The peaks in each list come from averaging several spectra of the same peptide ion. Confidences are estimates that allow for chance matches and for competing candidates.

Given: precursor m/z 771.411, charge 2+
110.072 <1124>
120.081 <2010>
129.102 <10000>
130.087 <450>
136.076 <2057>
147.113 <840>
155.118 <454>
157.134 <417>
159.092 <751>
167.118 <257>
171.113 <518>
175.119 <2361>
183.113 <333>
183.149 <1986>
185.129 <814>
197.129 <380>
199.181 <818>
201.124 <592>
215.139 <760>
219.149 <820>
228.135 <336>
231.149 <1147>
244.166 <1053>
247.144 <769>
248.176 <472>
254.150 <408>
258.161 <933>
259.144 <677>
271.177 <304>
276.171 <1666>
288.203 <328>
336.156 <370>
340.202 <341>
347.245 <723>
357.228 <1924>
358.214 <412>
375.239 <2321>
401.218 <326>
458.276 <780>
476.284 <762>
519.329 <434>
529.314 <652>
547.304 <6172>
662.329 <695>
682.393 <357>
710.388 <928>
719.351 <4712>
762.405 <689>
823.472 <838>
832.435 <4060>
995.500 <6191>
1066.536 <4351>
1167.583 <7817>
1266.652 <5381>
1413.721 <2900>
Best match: KFVTAYLGDAGMLR - 0.99
Modifications: none; Elemental formula: C70H112N18O19S; Calculated monoisotopic mass: 1540.8072 Da; Protein match: Ecotin (eco, P23827); Residues: 115-128
Interpreted peaks:
- 1167.583: y11
- 1266.652: y12
- 719.351: y7
- 832.435: y8
- 1413.721: y13
- 175.119: y1
- 375.239: b3
- 136.076: imm. Y
- 120.081: imm. F
- 357.228: b3-H2O
- 276.171: b2
- 258.161: b2-H2O
- 710.388: b6
- 823.472: b7
- 219.149: internal FV-CO
- 458.276: b4-H2O
- 247.144: internal FV
- 476.284: b4
- 347.245: a3
- 662.329: y6
- 762.405: parent-H2O++
- 259.144: b2-NH3
- 529.314: b5-H2O
- 201.124: internal VT
- 171.113: internal LG
- 248.176: a2
- 358.214: b3-NH3
- 336.156: internal TAY
- 682.393: a6
- 183.113: internal VT-H2O
- 288.203: y2
- 271.177: y2-NH3

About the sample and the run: This one is from Escherichia coli. The data were collected using HCD fragmentation.